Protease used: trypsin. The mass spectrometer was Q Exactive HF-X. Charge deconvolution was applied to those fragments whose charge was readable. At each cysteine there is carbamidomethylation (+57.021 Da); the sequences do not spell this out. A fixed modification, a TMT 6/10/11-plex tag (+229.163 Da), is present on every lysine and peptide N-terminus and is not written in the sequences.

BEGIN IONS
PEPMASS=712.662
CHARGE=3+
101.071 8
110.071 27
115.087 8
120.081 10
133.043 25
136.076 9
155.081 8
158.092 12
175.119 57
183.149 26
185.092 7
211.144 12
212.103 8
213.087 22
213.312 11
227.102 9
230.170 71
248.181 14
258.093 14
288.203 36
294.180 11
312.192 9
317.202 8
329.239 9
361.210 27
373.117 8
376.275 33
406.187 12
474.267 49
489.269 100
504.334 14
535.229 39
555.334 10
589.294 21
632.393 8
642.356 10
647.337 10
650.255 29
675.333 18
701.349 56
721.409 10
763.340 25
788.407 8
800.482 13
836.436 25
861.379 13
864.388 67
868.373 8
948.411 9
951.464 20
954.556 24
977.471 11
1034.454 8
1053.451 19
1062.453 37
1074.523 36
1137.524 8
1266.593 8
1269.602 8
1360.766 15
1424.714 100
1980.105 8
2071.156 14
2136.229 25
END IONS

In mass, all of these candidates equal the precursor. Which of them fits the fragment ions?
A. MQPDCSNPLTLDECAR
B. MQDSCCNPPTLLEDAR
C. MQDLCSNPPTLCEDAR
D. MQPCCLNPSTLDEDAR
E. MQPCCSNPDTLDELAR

A, which is MQPDCSNPLTLDECAR. Number of matched b and y ions: 14 for A, 3 for B, 6 for C, 3 for D and 3 for E.

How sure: 99%
Marked peaks: imm. Q 101.071, imm. C(cam) 133.043, y1-NH3 158.092, y1 175.119, cleaved tag 230.170, internal-PLT-H2O 294.180, internal-PLT 312.192, b1 361.210, internal-PDC 373.117, y3 406.187, b2 489.269, y4 535.229, y5 650.255, b4 701.349, y6 763.340, b5 861.379, y7 864.388, b6 948.411, y8 977.471, a7 1034.454, b7 1062.453, y9 1074.523